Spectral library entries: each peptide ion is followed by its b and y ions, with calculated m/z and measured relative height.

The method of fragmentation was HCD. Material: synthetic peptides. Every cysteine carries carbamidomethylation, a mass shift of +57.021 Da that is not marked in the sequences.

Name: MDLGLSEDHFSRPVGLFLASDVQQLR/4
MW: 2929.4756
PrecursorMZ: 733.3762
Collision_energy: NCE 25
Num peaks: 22
175.119 213 y1+
247.075 198 b2+
288.203 126 y2+
416.262 117 y3+
423.227 140 y7++
544.320 340 y4+
634.645 157 b17+++
643.389 135 y5+
672.340 102 b18+++
696.019 278 b19+++
758.416 192 y6+
845.448 443 y7+
857.782 122 y23+++
861.366 81 b8+
877.930 257 b16++
895.477 171 y24+++
916.485 225 y8+
933.819 168 y25+++
951.464 999 b17++
1008.006 405 b18++
1043.525 321 b19++
1144.554 240 b21++

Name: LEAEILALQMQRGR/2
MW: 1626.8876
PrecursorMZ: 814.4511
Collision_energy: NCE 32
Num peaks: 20
175.119 209 y1+
232.140 97 y2+
243.134 363 b2+
314.171 342 b3+
443.214 424 b4+
480.264 60 y8++
536.806 98 y9++
556.298 207 b5+
593.348 400 y10++
647.341 64 y5+
669.382 91 b6+
693.388 999 y12++
740.419 130 b7+
757.909 100 y13++
775.399 75 y6+
888.483 92 y7+
959.520 210 y8+
1072.604 135 y9+
1185.688 69 y10+
1453.783 95 b13+

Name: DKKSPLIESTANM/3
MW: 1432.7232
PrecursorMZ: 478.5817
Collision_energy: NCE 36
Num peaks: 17
150.058 999 y1+
244.129 100 b2+
264.101 170 y2+
335.200 43 b6++
372.224 48 b3+
391.742 59 b7++
456.263 117 b8++
459.256 100 b4+
499.779 64 b9++
550.303 77 b10++
556.309 16 b5+
585.822 40 b11++
642.843 39 b12++
669.393 82 b6+
782.477 102 b7+
911.520 55 b8+
998.552 22 b9+

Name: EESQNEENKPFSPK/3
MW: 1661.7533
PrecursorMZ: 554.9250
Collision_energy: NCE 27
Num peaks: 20
147.113 16 y1+
244.166 130 y2+
259.092 93 b2+
288.163 64 y5++
331.198 62 y3+
352.211 42 y6++
409.232 102 y7++
473.753 108 y8++
478.266 25 y4+
538.275 247 y9++
575.319 377 y5+
588.226 8 b5+
595.296 999 y10++
659.325 172 y11++
702.841 984 y12++
767.363 71 y13++
817.457 40 y7+
946.499 49 y8+
1075.542 21 y9+
1189.585 36 y10+

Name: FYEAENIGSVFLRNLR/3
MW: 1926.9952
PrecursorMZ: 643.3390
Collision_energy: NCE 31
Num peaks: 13
175.119 57 y1+
288.203 12 y2+
311.139 200 b2+
440.182 51 b3+
502.804 18 y8++
531.314 155 y9++
587.856 53 y10++
644.878 204 y11++
709.399 229 y12++
744.918 555 y13++
809.439 999 y14++
890.971 175 y15++
1061.621 15 y9+

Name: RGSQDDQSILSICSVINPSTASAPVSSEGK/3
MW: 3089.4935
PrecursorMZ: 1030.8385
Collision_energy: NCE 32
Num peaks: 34
204.134 66 y2+
330.141 31 b6++
420.209 91 y4+
437.686 33 b8++
494.228 131 b9++
507.241 249 y5+
544.247 67 b5+
550.770 88 b10++
594.286 174 b11++
609.304 102 y13++
650.828 36 b12++
659.274 164 b6+
703.362 999 y7+
774.399 209 y8+
787.333 89 b7+
861.431 299 y9+
874.365 227 b8+
932.468 146 y10+
987.449 406 b9+
1033.516 134 y11+
1100.533 393 b10+
1120.548 120 y12+
1187.565 232 b11+
1217.601 630 y13+
1300.649 196 b12+
1331.644 255 y14+
1331.647 255 y26++
1444.728 108 y15+
1460.680 57 b13+
1547.712 50 b14+
1630.828 46 y17+
1646.780 86 b15+
1759.864 58 b16+
1873.907 36 b17+

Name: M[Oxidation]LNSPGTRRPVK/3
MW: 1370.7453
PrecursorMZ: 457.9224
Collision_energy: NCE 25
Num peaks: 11
147.113 5 y1+
261.127 80 b2+
343.234 4 y3+
375.170 15 b3+
407.256 6 y7++
455.783 68 y8++
462.202 3 b4+
499.299 175 y9++
515.267 2 b9++
556.320 999 y10++
612.862 255 y11++